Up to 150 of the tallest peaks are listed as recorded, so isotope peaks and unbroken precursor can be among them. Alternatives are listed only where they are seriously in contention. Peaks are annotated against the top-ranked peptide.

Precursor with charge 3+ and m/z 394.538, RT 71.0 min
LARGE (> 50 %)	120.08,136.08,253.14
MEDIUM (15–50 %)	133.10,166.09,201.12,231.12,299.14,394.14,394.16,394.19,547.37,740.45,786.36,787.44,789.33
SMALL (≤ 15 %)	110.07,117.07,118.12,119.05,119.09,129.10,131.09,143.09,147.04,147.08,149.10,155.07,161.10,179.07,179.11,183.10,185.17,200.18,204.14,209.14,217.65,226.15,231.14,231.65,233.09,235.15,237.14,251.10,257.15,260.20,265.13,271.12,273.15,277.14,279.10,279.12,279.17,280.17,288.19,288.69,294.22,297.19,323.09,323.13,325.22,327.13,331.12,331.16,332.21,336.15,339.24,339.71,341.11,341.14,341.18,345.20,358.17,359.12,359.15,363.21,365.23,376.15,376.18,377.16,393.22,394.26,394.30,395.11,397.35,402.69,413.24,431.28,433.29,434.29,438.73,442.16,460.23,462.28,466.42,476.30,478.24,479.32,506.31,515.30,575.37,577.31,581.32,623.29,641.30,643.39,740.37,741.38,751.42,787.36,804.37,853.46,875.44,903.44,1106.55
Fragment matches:
166.09  y1
279.17  y2
515.30  y4
643.39  y5
740.45  y6
327.13  b2
442.16  b3
804.37  b6
402.69  b6^2
903.44  b7
786.36  b6-H2O
299.14  a2
875.44  a7
341.18  int. DPK
363.21  int. PKH
365.23  int. KHV
376.15  int. YDP
462.28  int. PKHV
478.24  int. DPKH
110.07  immonium H
120.08  immonium F
136.08  immonium Y
280.17  y2 M+1
787.36  b6-H2O M+1
Putative peptide: YYDPKHVIF
Estimated confidence: 0.99
Modifications: none
Molecular formula: C59H80N12O14
Theoretical neutral mass: 1180.5917 Da
Explained intensity: 35%
Cleavages seen: 7 of 8
Protein: ATP-binding cassette sub-family F member 3 (ABCF3, Q9NUQ8)
Protein positions: 500-508
Precursor neutral mass: 1180.592 Da
Order not shown by the fragments: none

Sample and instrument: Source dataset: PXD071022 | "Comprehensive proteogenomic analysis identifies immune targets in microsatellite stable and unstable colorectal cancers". Origin (species): Homo sapiens. Experimental condition: material: primary tumor tissue (sigmoid colon); clinical group: colon adenocarcinoma; extract: HLA class I peptides (W6/32 immunoprecipitation). Protease digestion: not performed. Tandem mass spectra were obtained on Orbitrap Ascend.